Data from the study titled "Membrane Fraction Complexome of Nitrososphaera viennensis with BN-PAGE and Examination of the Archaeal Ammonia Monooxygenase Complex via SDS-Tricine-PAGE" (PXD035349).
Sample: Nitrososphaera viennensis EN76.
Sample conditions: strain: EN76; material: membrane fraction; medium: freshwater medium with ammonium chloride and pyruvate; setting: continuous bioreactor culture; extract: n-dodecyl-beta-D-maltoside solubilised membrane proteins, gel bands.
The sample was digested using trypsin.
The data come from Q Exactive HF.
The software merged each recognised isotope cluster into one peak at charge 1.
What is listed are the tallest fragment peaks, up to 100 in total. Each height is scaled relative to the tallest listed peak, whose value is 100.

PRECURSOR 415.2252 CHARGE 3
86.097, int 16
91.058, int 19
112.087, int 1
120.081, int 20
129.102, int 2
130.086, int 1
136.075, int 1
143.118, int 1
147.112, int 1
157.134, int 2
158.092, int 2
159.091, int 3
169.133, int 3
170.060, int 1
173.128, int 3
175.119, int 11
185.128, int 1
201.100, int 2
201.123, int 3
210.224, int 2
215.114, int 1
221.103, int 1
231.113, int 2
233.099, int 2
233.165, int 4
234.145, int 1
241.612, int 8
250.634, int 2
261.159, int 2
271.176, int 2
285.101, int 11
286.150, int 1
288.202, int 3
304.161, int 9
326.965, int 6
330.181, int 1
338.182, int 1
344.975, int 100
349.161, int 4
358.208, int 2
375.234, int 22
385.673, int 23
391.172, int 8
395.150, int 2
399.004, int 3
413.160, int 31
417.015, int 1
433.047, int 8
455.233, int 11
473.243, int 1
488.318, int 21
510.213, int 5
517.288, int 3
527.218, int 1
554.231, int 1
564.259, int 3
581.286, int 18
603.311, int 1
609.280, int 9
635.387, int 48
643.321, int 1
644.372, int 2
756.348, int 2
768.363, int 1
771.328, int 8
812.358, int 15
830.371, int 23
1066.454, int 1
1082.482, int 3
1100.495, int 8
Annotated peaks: 86.097 = immonium L/I, 112.087 = immonium R-NH3, 120.081 = immonium F, 158.092 = y1-NH3, 175.119 = y1, 221.103 = b2-CH4SO, 271.176 = y2-NH3, 285.101 = b2, 288.202 = y2, 349.161 = b3-CH4SO, 358.208 = y3-NH3, 375.234 = y3, 395.150 = b3-H2O, 413.160 = b3, 488.318 = y4, 510.213 = b4, 581.286 = a5, 609.280 = b5, 635.387 = y5, 756.348 = b6
ID: M(+15.99)HQPVFLSIR (secure, 98%)
Bonds covered: 8 of 9
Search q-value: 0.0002
From protein: histidine kinase (NVIE_026350, A0A060HK76)
Precursor neutral mass: 1242.654 Da